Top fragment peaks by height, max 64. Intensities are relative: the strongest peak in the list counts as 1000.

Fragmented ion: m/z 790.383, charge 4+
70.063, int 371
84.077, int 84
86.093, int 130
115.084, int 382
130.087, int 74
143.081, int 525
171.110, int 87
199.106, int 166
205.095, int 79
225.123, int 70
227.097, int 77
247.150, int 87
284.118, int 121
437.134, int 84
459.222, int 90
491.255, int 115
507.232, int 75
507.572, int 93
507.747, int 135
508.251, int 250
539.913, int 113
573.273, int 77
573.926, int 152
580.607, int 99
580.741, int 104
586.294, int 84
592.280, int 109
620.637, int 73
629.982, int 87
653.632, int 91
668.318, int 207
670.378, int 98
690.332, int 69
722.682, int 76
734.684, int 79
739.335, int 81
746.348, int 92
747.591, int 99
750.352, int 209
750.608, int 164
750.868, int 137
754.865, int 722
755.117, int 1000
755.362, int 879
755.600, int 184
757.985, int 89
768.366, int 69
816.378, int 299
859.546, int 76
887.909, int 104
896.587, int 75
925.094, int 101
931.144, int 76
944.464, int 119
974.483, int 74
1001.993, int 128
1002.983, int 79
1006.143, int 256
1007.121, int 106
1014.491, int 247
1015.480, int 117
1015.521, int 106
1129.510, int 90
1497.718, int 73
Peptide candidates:
- AAPEGSFVLLHGC(cam)AHNPTGIDPTPEQWEK - 90%
Formula: C140H208N38O44S | Share of listed intensity explained: 49% | Backbone bonds with an ion: 7 of 28 | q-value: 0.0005 | Residues the ladder does not order: P3-N16, P17-T18, G19-I20, P24-K29
Labelled peaks:
imm. P	70.06
y1-NH3	130.09
b2	143.08
y7^2	459.22
y8^2	507.75
y4-NH3	573.27
b18^3	620.64
internal-PTPEQW	739.34
y27^4	754.87
y27^4 iso1	755.12
y27^4 iso2	755.36
y6	816.38
y27^3	1006.14
y8	1014.49
b20^2	1015.48
y9	1129.51
y13	1497.72

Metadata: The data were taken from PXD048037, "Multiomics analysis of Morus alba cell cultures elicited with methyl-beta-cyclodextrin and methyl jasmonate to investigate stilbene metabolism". The sample under study is from Morus alba. enzyme=trypsin. The fragmentation method was CID, and the measurements were made on 6550 iFunnel Q-TOF LC/MS.